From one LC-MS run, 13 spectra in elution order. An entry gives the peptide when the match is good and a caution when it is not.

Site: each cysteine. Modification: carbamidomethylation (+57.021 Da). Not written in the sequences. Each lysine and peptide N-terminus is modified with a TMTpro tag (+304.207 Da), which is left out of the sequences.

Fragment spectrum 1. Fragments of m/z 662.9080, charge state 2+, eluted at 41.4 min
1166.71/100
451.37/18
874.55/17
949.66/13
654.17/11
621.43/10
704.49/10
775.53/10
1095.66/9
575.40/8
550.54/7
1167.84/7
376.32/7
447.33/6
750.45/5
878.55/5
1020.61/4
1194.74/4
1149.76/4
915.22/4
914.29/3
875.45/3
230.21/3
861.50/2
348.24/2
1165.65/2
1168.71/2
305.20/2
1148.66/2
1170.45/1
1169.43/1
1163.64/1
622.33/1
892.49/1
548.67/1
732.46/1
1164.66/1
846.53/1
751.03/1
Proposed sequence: AAQEAVK
Estimated confidence: secure, 99%
Calculated mass: 1323.8007 Da
Precursor error: +0.5 ppm
Bonds covered: 6 of 6
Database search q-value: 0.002
Termini: one end was not made by the enzyme
Order not fixed by the main ion series: none
Assignments:
* 376.32 = b(1)
* 447.33 = b(2)
* 451.37 = y(1)
* 550.54 = y(2)
* 575.40 = b(3)
* 621.43 = y(3)
* 622.33 = y(3) iso1
* 654.17 = p-18^2
* 704.49 = b(4)
* 750.45 = y(4)
* 775.53 = b(5)
* 861.50 = y(5)-17
* 874.55 = b(6)
* 875.45 = b(6) iso1
* 878.55 = y(5)
* 949.66 = y(6)

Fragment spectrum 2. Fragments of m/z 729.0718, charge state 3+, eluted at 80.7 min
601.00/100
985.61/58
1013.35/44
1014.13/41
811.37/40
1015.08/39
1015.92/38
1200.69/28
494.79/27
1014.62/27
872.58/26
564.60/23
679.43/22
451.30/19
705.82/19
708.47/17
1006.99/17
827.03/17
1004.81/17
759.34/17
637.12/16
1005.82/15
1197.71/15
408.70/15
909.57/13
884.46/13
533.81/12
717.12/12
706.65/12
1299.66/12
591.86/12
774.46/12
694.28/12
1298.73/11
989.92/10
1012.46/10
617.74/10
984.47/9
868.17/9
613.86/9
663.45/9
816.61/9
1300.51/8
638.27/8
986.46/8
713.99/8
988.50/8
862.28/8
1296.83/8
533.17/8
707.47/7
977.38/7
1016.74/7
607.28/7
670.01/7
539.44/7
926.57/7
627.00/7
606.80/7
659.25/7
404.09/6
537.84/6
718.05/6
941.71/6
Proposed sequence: VEPEILPDGDHDLK
Estimated confidence: secure, 99%
Calculated mass: 2184.1923 Da
Precursor error: +0.6 ppm
Bonds covered: 9 of 13
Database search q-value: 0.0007
Termini: one end was not made by the enzyme
Order not fixed by the main ion series: V1-E2, P3-E4, P7-D8, G9-D10
Assignments:
* 451.30 = y(1)
* 494.79 = y(6)^2
* 591.86 = y(8)-18^2
* 601.00 = y(8)^2
* 679.43 = y(3)
* 713.99 = y(10)^2
* 759.34 = b(4)
* 811.37 = b(12)^2
* 816.61 = y(4)
* 827.03 = y(12)^2
* 868.17 = b(13)^2
* 872.58 = b(5)
* 985.61 = b(6)
* 986.46 = b(6) iso1
* 988.50 = y(6)
* 1197.71 = b(8)
* 1200.69 = y(8)

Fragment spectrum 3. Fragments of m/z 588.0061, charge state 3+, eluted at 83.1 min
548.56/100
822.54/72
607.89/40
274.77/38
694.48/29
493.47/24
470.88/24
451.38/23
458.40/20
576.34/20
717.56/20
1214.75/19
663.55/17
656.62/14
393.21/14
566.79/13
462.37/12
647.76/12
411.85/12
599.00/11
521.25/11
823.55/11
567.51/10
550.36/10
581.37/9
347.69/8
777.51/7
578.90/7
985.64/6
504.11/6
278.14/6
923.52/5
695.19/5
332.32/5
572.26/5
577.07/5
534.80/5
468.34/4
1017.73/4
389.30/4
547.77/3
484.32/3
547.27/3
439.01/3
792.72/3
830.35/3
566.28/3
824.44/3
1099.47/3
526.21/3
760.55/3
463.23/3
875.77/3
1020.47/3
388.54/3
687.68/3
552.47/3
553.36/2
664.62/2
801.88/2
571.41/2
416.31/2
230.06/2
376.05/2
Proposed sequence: YLLQYNDPK
Estimated confidence: secure, 99%
Calculated mass: 1760.9958 Da
Precursor error: +0.4 ppm
Bonds covered: 8 of 8
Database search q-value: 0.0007
Protein match: NADH dehydrogenase [ubiquinone] 1 beta subcomplex subunit 4 (Ndufb4, Q9CQC7)
Residues: 47-55
Termini: one end was not made by the enzyme
Order not fixed by the main ion series: none
Assignments:
* 274.77 = y(2)^2
* 332.32 = y(3)^2
* 389.30 = y(4)^2
* 411.85 = b(4)^2
* 451.38 = y(1)
* 468.34 = b(1)
* 470.88 = y(5)^2
* 484.32 = b(5)-18^2
* 493.47 = b(5)^2
* 534.80 = y(6)^2
* 548.56 = y(2)
* 550.36 = b(6)^2
* 581.37 = b(2)
* 599.00 = b(7)-18^2
* 607.89 = b(7)^2
* 656.62 = b(8)^2
* 663.55 = y(3)
* 664.62 = y(3) iso1
* 694.48 = b(3)
* 777.51 = y(4)
* 822.54 = b(4)
* 823.55 = b(4) iso1
* 923.52 = y(5)-17
* 985.64 = b(5)
* 1214.75 = b(7)

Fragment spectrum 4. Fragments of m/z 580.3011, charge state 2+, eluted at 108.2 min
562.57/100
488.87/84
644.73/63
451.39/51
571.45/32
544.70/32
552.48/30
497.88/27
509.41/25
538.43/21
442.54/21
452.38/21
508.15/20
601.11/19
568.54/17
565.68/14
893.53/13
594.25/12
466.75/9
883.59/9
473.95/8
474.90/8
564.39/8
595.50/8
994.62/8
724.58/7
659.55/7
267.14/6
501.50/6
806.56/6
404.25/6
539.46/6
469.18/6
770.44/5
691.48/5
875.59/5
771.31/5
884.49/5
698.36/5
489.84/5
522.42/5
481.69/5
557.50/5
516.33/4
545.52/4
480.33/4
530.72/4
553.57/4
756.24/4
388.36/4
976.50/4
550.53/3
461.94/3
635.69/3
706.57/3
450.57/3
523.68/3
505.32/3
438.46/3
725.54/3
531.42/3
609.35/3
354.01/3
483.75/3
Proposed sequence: VTWDSTF
Estimated confidence: probable, 85%
Calculated mass: 1158.5882 Da
Precursor error: -0.5 ppm
Bonds covered: 6 of 6
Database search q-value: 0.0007
Protein match: Coronin-1B (Coro1b, Q9WUM3)
Residues: 34-40
Termini: one end was not made by the enzyme
Order not fixed by the main ion series: none
Assignments:
* 267.14 = y(2)
* 404.25 = b(1)
* 469.18 = y(4)
* 505.32 = b(2)
* 571.45 = p-18^2
* 691.48 = b(3)
* 756.24 = y(6)
* 806.56 = b(4)
* 875.59 = b(5)-18
* 893.53 = b(5)
* 976.50 = b(6)-18
* 994.62 = b(6)

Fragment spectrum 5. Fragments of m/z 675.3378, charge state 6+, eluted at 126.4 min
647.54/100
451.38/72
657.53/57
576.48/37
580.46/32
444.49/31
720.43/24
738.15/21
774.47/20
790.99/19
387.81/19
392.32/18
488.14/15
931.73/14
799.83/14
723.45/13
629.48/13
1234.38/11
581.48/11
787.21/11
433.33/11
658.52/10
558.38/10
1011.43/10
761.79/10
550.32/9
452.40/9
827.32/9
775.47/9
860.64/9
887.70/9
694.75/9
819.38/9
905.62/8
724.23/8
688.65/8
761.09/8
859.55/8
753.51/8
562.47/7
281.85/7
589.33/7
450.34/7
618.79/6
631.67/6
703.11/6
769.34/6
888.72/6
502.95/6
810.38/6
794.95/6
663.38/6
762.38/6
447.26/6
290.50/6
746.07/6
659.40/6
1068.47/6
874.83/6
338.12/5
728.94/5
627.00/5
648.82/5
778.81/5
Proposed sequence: SPSVVISDDEPGYDLDLFCIPNHYAEDLEK isolated at M+1
Estimated confidence: favoured, 70%
Assignments:
* 387.81 = b(5)^2
* 392.32 = b(1)
* 433.33 = y(1)-18
* 444.49 = b(6)^2
* 451.38 = y(1)
* 452.40 = y(1) iso1
* 558.38 = b(3)-18
* 562.47 = y(2)-18
* 576.48 = b(3)
* 580.46 = y(2)
* 581.48 = y(2) iso1
* 657.53 = b(4)-18
* 658.52 = b(4)-18 iso1
* 723.45 = y(15)^3
* 774.47 = b(5)
* 775.47 = b(5) iso1
* 887.70 = b(6)
* 888.72 = b(6) iso1

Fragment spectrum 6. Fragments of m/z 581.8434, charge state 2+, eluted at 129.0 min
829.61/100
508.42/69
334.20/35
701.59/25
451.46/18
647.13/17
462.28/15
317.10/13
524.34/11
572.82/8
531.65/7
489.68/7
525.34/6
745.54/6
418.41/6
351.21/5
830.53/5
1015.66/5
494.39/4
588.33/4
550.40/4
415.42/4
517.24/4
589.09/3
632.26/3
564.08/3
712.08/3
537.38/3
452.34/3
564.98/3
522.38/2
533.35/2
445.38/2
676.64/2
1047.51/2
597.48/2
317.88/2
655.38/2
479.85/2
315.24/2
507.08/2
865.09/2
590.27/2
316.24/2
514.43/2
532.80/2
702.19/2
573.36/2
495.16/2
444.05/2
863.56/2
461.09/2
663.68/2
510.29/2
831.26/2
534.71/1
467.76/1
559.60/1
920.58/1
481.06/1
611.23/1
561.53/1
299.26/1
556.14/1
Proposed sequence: LLGIQWE
Estimated confidence: secure, 99%
Calculated mass: 1161.6718 Da
Precursor error: +0.3 ppm
Bonds covered: 5 of 6
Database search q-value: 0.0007
Protein match: Retinol dehydrogenase 12 (Rdh12, Q8BYK4)
Residues: 310-316
Termini: one end was not made by the enzyme
Order not fixed by the main ion series: L2-G3
Assignments:
* 317.10 = y(2)-17
* 334.20 = y(2)
* 418.41 = b(1)
* 462.28 = y(3)
* 572.82 = p-18^2
* 588.33 = b(3)
* 701.59 = b(4)
* 745.54 = y(6)
* 829.61 = b(5)
* 830.53 = b(5) iso1
* 1015.66 = b(6)

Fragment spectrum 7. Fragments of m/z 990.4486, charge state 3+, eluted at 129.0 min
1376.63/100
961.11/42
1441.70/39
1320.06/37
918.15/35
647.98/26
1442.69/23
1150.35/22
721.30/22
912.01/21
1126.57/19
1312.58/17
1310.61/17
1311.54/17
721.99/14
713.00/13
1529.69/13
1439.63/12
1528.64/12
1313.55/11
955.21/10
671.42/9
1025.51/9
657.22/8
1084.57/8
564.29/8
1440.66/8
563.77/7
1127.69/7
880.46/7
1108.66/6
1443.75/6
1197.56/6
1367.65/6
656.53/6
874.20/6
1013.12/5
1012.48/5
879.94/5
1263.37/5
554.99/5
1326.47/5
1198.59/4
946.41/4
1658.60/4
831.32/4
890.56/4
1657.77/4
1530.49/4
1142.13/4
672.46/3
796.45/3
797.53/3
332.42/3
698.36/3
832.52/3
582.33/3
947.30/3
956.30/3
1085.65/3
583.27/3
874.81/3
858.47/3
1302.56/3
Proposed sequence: GFTDADNTWEPEENLDCPELIEA
Estimated confidence: probable, 90%
Calculated mass: 2968.3245 Da
Precursor error: -0.2 ppm
Bonds covered: 10 of 22
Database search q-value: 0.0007
Protein match: Cbx3 protein (Cbx3, Q9DCC5)
Residues: 53-75
Termini: one end was not made by the enzyme
Order not fixed by the main ion series: G1-A5, D6-N7, P11-E12, E13-L15, P18-L20, I21-A23
Assignments:
* 582.33 = a(3)
* 671.42 = y(6)
* 672.46 = y(6) iso1
* 721.30 = b(10)^2
* 796.45 = b(5)
* 831.32 = y(7)
* 946.41 = y(8)
* 947.30 = y(8) iso1
* 1012.48 = b(15)^2
* 1025.51 = b(7)
* 1126.57 = b(8)
* 1127.69 = b(8) iso1
* 1150.35 = b(17)^2
* 1302.56 = y(11)
* 1310.61 = b(20)-18^2
* 1312.58 = b(9)
* 1313.55 = b(9) iso1
* 1320.06 = b(20)^2
* 1441.70 = b(10)
* 1442.69 = b(10) iso1
* 1528.64 = y(13)
* 1529.69 = y(13) iso1
* 1657.77 = y(14)
* 1658.60 = y(14) iso1

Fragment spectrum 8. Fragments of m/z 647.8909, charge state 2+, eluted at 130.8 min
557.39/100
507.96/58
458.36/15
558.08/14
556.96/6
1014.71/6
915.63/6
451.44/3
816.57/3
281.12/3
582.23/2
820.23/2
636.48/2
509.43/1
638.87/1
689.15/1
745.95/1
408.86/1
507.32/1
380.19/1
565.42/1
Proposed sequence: VAPPFVVVY
Estimated confidence: probable, 90%
Calculated mass: 1293.7658 Da
Precursor error: +1.2 ppm
Bonds covered: 4 of 8
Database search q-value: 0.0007
Protein match: Cytochrome b-c1 complex subunit 8 (Uqcrq, Q9CQ69)
Residues: 49-57
Termini: one end was not made by the enzyme
Order not fixed by the main ion series: V1-A2, P3-F5, V8-Y9
Assignments:
* 281.12 = y(2)
* 380.19 = y(3)
* 458.36 = b(2)-17
* 816.57 = b(5)
* 820.23 = y(7)
* 915.63 = b(6)
* 1014.71 = b(7)

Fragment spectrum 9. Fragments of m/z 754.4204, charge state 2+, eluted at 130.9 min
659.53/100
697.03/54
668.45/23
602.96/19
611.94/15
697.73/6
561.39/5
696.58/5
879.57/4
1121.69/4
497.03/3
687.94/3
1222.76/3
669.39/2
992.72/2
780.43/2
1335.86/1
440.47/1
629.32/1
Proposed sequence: FADAAVLETLGP
Estimated confidence: probable, 90%
Calculated mass: 1506.8254 Da
Precursor error: +0.5 ppm
Bonds covered: 6 of 11
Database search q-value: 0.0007
Protein match: Retinol-binding protein 3 (Rbp3, P49194)
Residues: 445-456
Termini: one end was not made by the enzyme
Order not fixed by the main ion series: F1-A5, G11-P12
Assignments:
* 780.43 = b(5)
* 879.57 = b(6)
* 992.72 = b(7)
* 1121.69 = b(8)
* 1222.76 = b(9)
* 1335.86 = b(10)

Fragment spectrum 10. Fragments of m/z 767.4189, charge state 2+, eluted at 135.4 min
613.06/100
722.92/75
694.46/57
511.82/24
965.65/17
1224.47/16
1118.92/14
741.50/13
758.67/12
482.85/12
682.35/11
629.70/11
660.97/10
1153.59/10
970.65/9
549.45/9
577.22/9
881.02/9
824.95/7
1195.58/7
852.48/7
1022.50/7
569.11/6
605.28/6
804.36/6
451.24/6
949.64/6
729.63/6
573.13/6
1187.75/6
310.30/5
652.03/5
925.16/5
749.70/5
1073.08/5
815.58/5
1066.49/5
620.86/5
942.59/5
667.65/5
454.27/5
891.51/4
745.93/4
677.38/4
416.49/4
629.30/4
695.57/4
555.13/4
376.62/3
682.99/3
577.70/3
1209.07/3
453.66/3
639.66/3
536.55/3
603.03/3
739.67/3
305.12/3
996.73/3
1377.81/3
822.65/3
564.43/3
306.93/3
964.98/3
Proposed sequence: YSALIIGMAYGA
Estimated confidence: secure, 99%
Calculated mass: 1532.8233 Da
Precursor error: -0.1 ppm
Bonds covered: 7 of 11
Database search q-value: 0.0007
Protein match: ATP synthase F(0) complex subunit e, mitochondrial (Atp5me, Q06185)
Residues: 16-27
Termini: one end was not made by the enzyme
Order not fixed by the main ion series: A3-I5, Y10-A12
Assignments:
* 555.13 = b(2)
* 569.11 = y(6)
* 682.35 = y(7)
* 758.67 = p-18^2
* 852.48 = b(5)
* 965.65 = b(6)
* 1022.50 = b(7)
* 1066.49 = y(11)
* 1153.59 = b(8)
* 1224.47 = b(9)

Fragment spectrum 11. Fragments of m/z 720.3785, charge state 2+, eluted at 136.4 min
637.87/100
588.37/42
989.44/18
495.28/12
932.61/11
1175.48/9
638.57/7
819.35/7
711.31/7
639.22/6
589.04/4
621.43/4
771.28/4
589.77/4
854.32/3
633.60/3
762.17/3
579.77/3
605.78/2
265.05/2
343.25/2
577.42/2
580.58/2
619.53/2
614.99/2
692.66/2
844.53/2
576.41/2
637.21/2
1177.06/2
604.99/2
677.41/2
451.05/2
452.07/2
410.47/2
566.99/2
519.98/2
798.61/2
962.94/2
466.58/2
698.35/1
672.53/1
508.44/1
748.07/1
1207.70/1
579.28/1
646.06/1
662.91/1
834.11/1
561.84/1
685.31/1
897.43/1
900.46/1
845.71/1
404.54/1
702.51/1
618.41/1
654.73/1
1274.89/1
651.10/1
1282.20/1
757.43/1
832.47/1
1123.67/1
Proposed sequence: GADEAALGWVF
Estimated confidence: secure, 99%
Calculated mass: 1438.7417 Da
Precursor error: +0.5 ppm
Bonds covered: 4 of 10
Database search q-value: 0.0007
Protein match: Queuosine 5'-phosphate N-glycosylase/hydrolase (QNG1, G3X8U3)
Residues: 57-67
Termini: one end was not made by the enzyme
Order not fixed by the main ion series: G1-A6, V10-F11
Assignments:
* 265.05 = y(2)
* 495.28 = y(9)-18^2 or b(8)^2
* 711.31 = p-18^2
* 819.35 = b(6)
* 932.61 = b(7)
* 989.44 = b(8)
* 1175.48 = b(9)

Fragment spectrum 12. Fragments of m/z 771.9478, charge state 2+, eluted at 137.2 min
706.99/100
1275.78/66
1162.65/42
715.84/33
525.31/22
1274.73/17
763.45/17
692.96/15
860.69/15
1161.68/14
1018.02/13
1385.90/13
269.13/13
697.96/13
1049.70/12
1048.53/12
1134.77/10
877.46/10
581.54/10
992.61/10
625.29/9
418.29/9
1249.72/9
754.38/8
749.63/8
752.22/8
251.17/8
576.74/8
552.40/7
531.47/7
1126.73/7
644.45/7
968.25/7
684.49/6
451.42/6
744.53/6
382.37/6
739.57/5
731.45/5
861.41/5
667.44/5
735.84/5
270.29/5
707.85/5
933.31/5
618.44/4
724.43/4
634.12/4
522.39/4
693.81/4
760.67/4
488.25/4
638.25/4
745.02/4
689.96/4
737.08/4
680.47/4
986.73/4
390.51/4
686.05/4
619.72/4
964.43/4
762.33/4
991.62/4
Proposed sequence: IAELEMGLLHL
Estimated confidence: probable, 90%
Calculated mass: 1541.8812 Da
Precursor error: -0.1 ppm
Bonds covered: 8 of 10
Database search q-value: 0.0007
Protein match: Cytoplasmic dynein 1 heavy chain 1 (Dync1h1, Q9JHU4)
Residues: 184-194
Termini: one end was not made by the enzyme
Order not fixed by the main ion series: A2-E3, H10-L11
Assignments:
* 251.17 = y(2)-18
* 269.13 = y(2)
* 382.37 = y(3)
* 418.29 = b(1)
* 552.40 = y(5)
* 618.44 = b(3)
* 731.45 = b(4)
* 860.69 = b(5)
* 991.62 = b(6)
* 1048.53 = b(7)
* 1161.68 = b(8)
* 1274.73 = b(9)

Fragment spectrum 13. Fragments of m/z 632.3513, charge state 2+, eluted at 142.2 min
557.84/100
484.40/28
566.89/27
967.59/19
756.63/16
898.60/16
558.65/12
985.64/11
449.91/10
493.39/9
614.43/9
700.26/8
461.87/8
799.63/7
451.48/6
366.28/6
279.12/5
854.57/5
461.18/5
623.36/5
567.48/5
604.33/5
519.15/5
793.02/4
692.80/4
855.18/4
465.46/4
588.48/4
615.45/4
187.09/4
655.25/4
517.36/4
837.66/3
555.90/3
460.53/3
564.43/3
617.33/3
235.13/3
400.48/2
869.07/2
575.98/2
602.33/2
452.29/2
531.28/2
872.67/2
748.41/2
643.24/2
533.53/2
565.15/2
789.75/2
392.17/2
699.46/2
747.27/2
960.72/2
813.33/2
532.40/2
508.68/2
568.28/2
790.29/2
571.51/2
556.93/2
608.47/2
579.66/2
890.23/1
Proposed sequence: SPFYVSFL
Estimated confidence: probable, 95%
Calculated mass: 1262.6872 Da
Precursor error: +0.7 ppm
Bonds covered: 4 of 7
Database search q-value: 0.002
Protein match: Mitochondrial glutamate carrier 1 (Slc25a22, Q9D6M3)
Residues: 223-230
Termini: one end was not made by the enzyme
Order not fixed by the main ion series: P2-Y4, F7-L8
Assignments:
* 279.12 = y(2)
* 366.28 = y(3)
* 465.46 = y(4)
* 608.47 = a(3)
* 799.63 = b(4)
* 854.57 = y(7)-18
* 872.67 = y(7)
* 898.60 = b(5)
* 967.59 = b(6)-18
* 985.64 = b(6)

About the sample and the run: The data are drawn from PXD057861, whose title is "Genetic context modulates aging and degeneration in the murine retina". Organism(s): Mus musculus. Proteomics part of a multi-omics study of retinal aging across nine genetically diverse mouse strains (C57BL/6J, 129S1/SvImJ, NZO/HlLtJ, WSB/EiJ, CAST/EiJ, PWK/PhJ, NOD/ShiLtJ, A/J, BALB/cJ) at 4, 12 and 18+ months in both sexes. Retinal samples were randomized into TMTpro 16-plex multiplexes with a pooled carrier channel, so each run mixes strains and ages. Half retinas extracted in methanol:acetonitrile:water, protein pellets resolubilized, reduced, alkylated, trypsin digested, C18 cleaned, TMTpro 16-plex labelled with pooled carrier; nanoLC 180 min on Orbitrap Eclipse with FAIMS, SPS MS3 real-time search, positive mode. Sample conditions: material: retina; mixed conditions: nine mouse strains at 4, 12 and 18 months, both sexes, plus pooled carrier channel. Proteins were proteolysed with trypsin. Measured on Orbitrap Eclipse (CID). Fragments were measured at unit resolution, so match them within 0.5 m/z.